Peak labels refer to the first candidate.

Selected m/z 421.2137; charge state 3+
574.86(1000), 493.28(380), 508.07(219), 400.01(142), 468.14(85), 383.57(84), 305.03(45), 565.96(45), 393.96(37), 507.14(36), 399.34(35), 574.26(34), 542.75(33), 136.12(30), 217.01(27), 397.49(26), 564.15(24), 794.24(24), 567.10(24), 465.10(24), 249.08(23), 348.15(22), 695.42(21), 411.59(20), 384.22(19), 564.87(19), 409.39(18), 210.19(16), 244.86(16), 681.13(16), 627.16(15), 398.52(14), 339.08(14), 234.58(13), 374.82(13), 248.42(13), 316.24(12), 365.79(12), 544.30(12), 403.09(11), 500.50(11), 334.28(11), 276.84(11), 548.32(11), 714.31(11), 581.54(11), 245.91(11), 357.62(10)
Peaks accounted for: 305.03 y3, 468.14 y4, 493.28 y8++, 574.86 y9++, 383.57 y9+++, 217.01 b3++, 348.15 b5++, 794.24 b6, 397.49 b6++, 508.07 b8++, 249.08 a2
Match: IYRDM[+15.9949]VYGTK (very strong, 99%)
Modified residues: oxidation on M5; Theoretical neutral mass: 1260.6173 Da; Backbone bonds with an ion: 7 of 9; Protein: trans-2-enoyl-CoA reductase (NAD(+)) (C8U37_11826, A0A2T5IEH6); Protein positions: 313-322; Protein's organism: Trichococcus patagoniensis; Neutral mass: 1260.619 Da

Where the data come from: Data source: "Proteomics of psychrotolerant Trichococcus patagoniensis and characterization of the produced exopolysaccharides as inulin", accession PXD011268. This one is from Trichococcus patagoniensis. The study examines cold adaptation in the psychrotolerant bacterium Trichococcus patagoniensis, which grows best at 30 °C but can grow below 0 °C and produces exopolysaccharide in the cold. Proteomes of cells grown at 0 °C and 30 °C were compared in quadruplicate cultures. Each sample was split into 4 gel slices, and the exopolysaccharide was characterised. Protein digestion was performed with trypsin. Fragment spectra were generated by CID and measured on LTQ Orbitrap. The fragment scans are low resolution (about ±0.5 m/z).